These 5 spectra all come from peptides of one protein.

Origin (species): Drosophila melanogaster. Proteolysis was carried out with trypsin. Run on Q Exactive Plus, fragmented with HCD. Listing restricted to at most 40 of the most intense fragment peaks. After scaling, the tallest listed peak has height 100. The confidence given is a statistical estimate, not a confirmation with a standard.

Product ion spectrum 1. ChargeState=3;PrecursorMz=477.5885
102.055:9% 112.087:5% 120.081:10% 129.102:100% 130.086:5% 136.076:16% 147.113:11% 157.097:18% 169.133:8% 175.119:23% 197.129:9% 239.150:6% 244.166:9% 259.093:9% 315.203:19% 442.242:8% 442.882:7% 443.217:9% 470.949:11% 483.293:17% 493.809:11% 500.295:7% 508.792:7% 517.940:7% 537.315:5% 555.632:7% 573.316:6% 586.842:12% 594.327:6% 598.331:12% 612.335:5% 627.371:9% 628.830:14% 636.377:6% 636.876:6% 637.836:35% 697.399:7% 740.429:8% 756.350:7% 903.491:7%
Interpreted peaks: 102.055 Imm-E, 129.102 a2, 130.086 y1-17, 136.076 Imm-Y, 147.113 y1, 157.097 b2, 259.093 int(EE), 315.203 y3, 483.293 y5, 508.792 y9^2+, 573.316 y10^2+, 594.327 y6-18, 612.335 y6, 628.830 y11-18^2+, 637.836 y11^2+, 740.429 y7, 903.491 y8
Proposed peptide: GVEELYKEPAPAK, very high

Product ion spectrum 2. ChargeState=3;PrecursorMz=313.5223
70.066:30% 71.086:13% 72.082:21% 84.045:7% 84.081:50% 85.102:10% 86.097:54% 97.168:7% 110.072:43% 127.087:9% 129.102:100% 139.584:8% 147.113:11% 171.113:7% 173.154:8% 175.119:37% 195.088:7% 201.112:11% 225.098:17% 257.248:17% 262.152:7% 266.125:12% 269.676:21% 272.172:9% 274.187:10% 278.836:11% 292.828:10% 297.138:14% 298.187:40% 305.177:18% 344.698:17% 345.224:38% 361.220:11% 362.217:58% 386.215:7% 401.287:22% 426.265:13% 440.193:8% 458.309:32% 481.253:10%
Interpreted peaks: 72.082 Imm-V, 84.081 Imm-K-17, 86.097 Imm-L/I, 110.072 Imm-H, 171.113 int(AV), 175.119 y1, 266.125 int(GAH), 274.187 y2, 298.187 y5^2+, 345.224 y3, 362.217 y7^2+, 426.265 y8^2+, 458.309 y4, 481.253 b5
Proposed peptide: SKGAHLAVR, very high

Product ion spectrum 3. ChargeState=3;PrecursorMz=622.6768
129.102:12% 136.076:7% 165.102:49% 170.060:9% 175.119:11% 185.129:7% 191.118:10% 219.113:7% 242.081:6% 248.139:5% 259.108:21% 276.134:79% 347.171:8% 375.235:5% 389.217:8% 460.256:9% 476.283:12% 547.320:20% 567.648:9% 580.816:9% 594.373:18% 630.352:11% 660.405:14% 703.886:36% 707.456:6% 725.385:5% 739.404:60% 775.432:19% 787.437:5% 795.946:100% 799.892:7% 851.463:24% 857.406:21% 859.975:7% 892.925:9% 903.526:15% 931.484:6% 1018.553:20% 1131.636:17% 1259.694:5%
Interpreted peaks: 175.119 y1, 185.129 int(IA), 191.118 int(AF-28), 219.113 int(AF), 248.139 a2, 259.108 b2-17, 276.134 b2, 347.171 int(AFQ), 375.235 y3, 389.217 b3, 460.256 b4, 476.283 y4, 547.320 y5, 630.352 y11^2+, 660.405 y6, 703.886 y12^2+, 739.404 y13^2+, 775.432 y7, 787.437 y14-17^2+, 795.946 y14^2+, 851.463 y15-17^2+, 859.975 y15^2+, 903.526 y8, 1018.553 y9, 1131.636 y10, 1259.694 y11
Proposed peptide: FQIAFQLDKDLATSLR, very high

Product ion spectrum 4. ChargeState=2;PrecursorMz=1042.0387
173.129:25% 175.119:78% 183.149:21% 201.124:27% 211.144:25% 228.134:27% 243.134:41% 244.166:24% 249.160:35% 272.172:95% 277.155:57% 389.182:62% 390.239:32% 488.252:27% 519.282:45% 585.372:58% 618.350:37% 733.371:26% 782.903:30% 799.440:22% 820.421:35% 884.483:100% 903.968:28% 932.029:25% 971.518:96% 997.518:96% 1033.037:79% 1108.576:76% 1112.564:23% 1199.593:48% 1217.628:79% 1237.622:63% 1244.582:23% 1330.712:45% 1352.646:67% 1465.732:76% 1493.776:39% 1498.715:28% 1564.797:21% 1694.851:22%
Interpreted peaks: 173.129 int(LS-28), 175.119 y1, 183.149 int(LP-28), 201.124 int(LS), 211.144 int(LP), 243.134 int(LE), 249.160 a2, 272.172 y2, 277.155 b2, 390.239 b3, 519.282 b4, 585.372 y5, 618.350 b5, 733.371 y13^2+, 782.903 y14^2+, 884.483 y8, 903.968 y16^2+, 971.518 y9, 1033.037 precursor-18^2+, 1108.576 y10, 1112.564 b9, 1199.593 b10, 1237.622 y11, 1352.646 y12, 1465.732 y13, 1498.715 b13, 1564.797 y14
Proposed peptide: YLLEVIDEHSPSDLSLPR, very high

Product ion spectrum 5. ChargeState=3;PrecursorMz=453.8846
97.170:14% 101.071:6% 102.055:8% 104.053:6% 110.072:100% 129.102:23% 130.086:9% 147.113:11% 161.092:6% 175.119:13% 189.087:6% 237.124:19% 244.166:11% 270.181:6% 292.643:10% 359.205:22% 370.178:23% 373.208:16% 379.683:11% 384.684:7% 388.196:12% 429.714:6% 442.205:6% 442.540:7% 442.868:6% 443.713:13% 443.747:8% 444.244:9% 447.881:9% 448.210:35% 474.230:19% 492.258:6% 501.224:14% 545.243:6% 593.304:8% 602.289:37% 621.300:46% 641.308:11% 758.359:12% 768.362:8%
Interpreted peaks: 101.071 Imm-Q, 102.055 Imm-E, 110.072 Imm-H, 175.119 y1, 292.643 y5-18^2+, 359.205 y3, 370.178 y6^2+, 379.683 b6^2+, 443.713 b7^2+, 447.881 precursor-18^3+, 448.210 precursor-17^3+, 474.230 y4, 492.258 b4, 501.224 b8^2+, 593.304 a5, 602.289 y5, 621.300 b5, 758.359 b6
Proposed peptide: RSFTEHQDSPR, very high

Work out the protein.
Protein ELYS homolog (Elys, Q9VWE6).